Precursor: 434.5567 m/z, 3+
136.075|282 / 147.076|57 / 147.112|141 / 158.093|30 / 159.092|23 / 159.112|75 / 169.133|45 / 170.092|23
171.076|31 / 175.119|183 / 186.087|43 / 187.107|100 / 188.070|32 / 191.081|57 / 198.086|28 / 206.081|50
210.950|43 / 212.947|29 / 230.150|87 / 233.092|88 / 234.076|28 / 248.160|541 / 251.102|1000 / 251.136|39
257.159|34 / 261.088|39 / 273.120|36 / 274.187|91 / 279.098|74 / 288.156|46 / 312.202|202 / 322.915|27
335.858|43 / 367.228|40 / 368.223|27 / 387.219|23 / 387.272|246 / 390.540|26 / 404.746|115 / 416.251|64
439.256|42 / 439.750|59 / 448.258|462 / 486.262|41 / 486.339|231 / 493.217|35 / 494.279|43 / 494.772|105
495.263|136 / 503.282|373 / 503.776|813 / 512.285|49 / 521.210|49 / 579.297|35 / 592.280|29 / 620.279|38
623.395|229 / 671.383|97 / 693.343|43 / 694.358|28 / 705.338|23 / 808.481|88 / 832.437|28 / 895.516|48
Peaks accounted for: {"y1 +R": 175.12, "y2 +V": 274.19, "y3 +I": 387.27, "y4 +V": 486.34, "y5 +H": 623.40, "y5^2+": 312.20, "y7 +GQ": 808.48, "y7^2+": 404.75, "y8 +S": 895.52, "y8^2+": 448.26, "y9^2+ +Q": 512.29, "b2 +DY": 279.10, "y1-17": 158.09, "y2-17": 257.16, "y8-18^2+": 439.26, "y8-17^2+": 439.75, "y9-18^2+": 503.28, "y9-17^2+": 503.78, "b2-18": 261.09, "a2": 251.10, "int(GQ)": 186.09, "int(QSG)": 273.12, "imm(Y)": 136.08}
Best candidate: DYQSGQHVIVR
ID confidence: 0.99
Could also be: none close
Formula: C56H88N18O18 | Precursor mass error: -3.2 ppm | Species: Cricetulus griseus | Precursor neutral mass: 1300.648 Da | Residues the ladder does not order: D1-Y2, G5-Q6

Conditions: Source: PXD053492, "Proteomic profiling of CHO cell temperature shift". Origin (species): Cricetulus griseus. Cells were lysed in RIPA buffer with sonication, then digested with trypsin by semi-automated SP3. Peptides were separated by nano C18 reversed-phase LC with a 150 min gradient and analysed by Orbitrap DDA (top 20 HCD) in positive mode. The sample: strain: CHO-K1 (monoclonal antibody producing); material: cells; medium: SFM-II; treatment: temperature shift to 31 °C. Digestion was done with trypsin. The instrument in this experiment was Orbitrap Eclipse; ions were fragmented by HCD.